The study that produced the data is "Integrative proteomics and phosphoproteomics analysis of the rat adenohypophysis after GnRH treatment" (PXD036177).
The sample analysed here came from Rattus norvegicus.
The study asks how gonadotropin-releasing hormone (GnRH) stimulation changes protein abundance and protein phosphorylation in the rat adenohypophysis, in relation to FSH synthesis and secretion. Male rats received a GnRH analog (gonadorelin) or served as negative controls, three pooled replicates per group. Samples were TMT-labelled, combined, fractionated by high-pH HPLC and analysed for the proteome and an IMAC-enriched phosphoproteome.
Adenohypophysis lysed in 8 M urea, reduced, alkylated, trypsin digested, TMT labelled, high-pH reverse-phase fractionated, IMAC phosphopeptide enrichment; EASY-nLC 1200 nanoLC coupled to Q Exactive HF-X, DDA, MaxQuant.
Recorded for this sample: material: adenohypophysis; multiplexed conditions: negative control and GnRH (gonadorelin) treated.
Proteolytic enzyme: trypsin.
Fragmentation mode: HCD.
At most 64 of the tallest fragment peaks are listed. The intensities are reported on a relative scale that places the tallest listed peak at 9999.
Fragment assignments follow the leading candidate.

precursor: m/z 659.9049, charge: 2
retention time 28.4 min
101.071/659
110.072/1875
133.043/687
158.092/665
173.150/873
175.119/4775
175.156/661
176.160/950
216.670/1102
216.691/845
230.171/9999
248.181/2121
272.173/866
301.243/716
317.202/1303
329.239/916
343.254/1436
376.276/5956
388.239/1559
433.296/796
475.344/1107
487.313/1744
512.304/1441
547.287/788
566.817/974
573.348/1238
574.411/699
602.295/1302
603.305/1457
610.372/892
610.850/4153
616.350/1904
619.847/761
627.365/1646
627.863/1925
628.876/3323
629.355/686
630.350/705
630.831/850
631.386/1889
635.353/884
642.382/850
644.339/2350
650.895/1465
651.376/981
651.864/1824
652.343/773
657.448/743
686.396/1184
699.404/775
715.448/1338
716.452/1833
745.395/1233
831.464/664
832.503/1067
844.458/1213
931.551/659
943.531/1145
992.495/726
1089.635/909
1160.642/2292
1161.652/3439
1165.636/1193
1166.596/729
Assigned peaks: 230.17 -> tag ion | 376.28 -> y_1 | 616.35 -> b_4 | 487.31 -> b_3 | 388.24 -> b_2 | 650.90 -> prec-H2O^2+ | 317.20 -> b_1 | 745.40 -> b_5 | 844.46 -> b_6 | 943.53 -> b_7 | 475.34 -> y_2 | 832.50 -> y_5 | 574.41 -> y_3
Call: [TMT6plex]-SAVEEVVK[TMT6plex] - 0.99
Chemical formula: C53[13C]8H105N11[15N]2O18 | Calculated monoisotopic mass: 1317.7910 Da | Mass error: +3.2 ppm | Matched intensity: 31% | Bonds covered: 7 of 7 | Observed mass: 1317.795 Da | Order not shown by the fragments: none